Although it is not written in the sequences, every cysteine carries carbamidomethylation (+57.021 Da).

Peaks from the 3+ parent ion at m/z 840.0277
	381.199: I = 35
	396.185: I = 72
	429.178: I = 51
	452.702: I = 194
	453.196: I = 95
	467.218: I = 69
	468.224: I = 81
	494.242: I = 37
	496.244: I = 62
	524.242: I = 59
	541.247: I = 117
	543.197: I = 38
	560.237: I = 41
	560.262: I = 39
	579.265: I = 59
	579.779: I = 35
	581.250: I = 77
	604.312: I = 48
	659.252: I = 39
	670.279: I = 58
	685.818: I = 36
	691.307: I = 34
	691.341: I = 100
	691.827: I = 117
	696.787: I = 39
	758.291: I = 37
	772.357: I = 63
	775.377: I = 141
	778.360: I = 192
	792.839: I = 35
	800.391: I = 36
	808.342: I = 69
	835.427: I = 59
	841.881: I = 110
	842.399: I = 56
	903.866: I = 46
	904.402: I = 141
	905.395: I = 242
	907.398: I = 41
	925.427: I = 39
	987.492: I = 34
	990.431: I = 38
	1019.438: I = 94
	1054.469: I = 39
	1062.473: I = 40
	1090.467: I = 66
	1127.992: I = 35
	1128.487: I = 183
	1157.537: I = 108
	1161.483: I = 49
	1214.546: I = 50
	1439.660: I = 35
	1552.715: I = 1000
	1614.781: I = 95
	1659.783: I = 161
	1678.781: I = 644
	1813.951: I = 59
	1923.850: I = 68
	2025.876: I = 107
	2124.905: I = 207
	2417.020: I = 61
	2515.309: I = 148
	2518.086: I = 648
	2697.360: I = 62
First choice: TYETTLEKCCAAADPHECYAK [0.90]
Modifications: only the fixed ones | Calculated monoisotopic mass: 2517.0610 Da | Share of listed intensity explained: 19% | From protein: Albumin (ALB, P02768) | Location: 376-396 | Observed mass: 2517.061 Da | Order taken from the database: Y2-E3, T4-C9, C10-A11, P15-H16, C18-K21
Annotated peaks: y18 2124.905, y7 2+ 452.702, y7 904.402, y4 541.247, b6-H2O 691.341, y8 1019.438, y10 2+ 581.250, y9 1090.467, y20 2417.020, y5 670.279, y11-H2O 1214.546, y10 1161.483, y12 2+ 696.787, y18-NH3 2+ 1054.469

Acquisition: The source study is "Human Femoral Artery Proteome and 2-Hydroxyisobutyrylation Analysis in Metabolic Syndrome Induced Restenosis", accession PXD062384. Source organism: Homo sapiens. Protease for the digest: trypsin. The spectra were recorded on timsTOF Pro. The peak lists were processed by MaxQuant, which moves fragments of known charge to their 1+ m/z.